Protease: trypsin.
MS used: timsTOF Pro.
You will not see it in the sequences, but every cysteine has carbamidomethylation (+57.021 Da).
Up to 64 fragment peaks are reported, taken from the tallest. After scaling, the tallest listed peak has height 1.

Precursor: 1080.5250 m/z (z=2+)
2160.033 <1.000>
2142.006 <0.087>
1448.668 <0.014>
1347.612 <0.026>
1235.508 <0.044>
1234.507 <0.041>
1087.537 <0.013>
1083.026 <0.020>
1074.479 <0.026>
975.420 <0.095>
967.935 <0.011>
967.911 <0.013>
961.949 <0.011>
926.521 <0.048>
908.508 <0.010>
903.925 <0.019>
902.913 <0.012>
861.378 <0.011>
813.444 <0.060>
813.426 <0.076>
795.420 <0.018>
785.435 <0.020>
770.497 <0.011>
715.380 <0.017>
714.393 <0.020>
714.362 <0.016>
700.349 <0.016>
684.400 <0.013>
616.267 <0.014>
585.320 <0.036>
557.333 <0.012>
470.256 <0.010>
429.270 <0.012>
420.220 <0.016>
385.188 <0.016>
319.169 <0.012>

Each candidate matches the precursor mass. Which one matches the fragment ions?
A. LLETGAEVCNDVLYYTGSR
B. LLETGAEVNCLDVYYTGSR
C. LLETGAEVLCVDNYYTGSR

LLETGAEVLCVDNYYTGSR, choice C.

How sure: fairly high, 90%
Peak identities:
  319.169 y3
  420.220 y4
  557.333 a6
  585.320 b6
  714.362 b7
  785.435 a8
  795.420 b8-H2O
  813.444 b8
  902.913 y16(2+)
  908.508 b9-H2O
  926.521 b9
  975.420 y8
  1074.479 y9
  1234.507 y10
  1235.508 y10 isotope
  1347.612 y11
  2160.033 precursor